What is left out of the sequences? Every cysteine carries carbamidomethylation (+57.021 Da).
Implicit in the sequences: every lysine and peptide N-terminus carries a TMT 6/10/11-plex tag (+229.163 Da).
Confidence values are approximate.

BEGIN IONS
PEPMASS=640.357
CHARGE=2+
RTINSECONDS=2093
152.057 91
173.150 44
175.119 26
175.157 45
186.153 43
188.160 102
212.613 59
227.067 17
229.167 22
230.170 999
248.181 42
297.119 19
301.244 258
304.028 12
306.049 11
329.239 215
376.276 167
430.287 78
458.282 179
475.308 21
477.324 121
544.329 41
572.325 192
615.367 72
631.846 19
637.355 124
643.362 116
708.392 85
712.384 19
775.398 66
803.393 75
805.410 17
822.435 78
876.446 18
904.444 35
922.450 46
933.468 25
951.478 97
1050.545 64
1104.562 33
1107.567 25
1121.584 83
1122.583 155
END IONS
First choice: VENACTK (confidence 99%)
Modified residues: only the fixed ones; Monoisotopic mass: 1278.7008 Da; Intensity explained: 76%; Cleavages seen: 6 of 6; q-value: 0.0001; Protein match: Vinculin (Vcl, Q64727); Position in protein: 81-87; Measured neutral mass: 1278.699 Da; Order taken from the database: none
Fragment matches:
intact tag 230.17
a1 301.24
b1 329.24
b3 572.33
b2 458.28
y1 376.28
y3 637.36
y2 477.32
b4 643.36
y6 951.48
y4 708.39
y5 822.44
a2 430.29
b5 803.39
a4 615.37
a5 775.40
a3 544.33
b6 904.44
y6-H2O 933.47
p-NH3²⁺ 631.85
a6 876.45
y5-NH3 805.41

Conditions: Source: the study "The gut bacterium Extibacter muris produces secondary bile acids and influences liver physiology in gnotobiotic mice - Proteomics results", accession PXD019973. This one is from Mus musculus. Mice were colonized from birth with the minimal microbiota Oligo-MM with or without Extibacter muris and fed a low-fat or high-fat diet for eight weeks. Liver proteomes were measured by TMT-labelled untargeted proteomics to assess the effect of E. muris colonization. Conditions of this sample: material: liver. The digesting enzyme was trypsin. Mass spectrometer used: Q Exactive HF.